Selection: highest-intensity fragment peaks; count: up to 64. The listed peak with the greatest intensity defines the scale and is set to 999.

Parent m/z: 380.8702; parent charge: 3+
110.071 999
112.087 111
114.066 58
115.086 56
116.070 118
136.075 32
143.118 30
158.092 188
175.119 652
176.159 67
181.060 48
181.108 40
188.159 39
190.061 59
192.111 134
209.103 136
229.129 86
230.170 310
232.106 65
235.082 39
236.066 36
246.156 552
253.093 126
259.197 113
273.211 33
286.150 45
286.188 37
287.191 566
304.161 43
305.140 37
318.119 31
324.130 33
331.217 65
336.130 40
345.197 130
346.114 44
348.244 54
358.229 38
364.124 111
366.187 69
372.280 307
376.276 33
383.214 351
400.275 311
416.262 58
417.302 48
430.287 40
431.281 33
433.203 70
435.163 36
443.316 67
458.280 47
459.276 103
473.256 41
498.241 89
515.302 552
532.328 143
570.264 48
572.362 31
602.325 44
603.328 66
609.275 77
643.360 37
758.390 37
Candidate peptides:
#1 (tmt)-GLDQDHAR, probability 99%
Mods: a TMT 6/10/11-plex tag on the N-terminus; Chemical formula: C44[13C]4H78N15[15N]O16; Monoisotopic mass: 1139.5886 Da; Share of listed intensity explained: 73%; Bonds covered: 7 of 7; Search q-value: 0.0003; Measured neutral mass: 1139.589 Da; Residues the ladder does not order: none
Peak assignments: immonium H at 110.07; immonium R-NH3 at 112.09; y1-NH3 at 158.09; y1 at 175.12; internal HA-CO at 181.11; y3++ at 192.11; internal HA at 209.10; y2-NH3 at 229.13; intact tag at 230.17; y2 at 246.16; internal DH at 253.09; a1 at 259.20; b1 at 287.19; y5-NH3++ at 305.14; internal DHA at 324.13; y3-NH3 at 366.19; a2 at 372.28; y3 at 383.21; b2 at 400.28; y4 at 498.24; b3 at 515.30; y5-NH3 at 609.28; b4 at 643.36; b5 at 758.39

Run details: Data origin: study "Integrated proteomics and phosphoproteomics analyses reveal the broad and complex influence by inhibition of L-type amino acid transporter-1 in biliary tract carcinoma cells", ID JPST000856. Biological source: Homo sapiens. The sample: strain: KKU-100; material: biliary tract cancer cells; extract: whole proteome. Enzyme used for proteolysis: trypsin. Run on Q Exactive.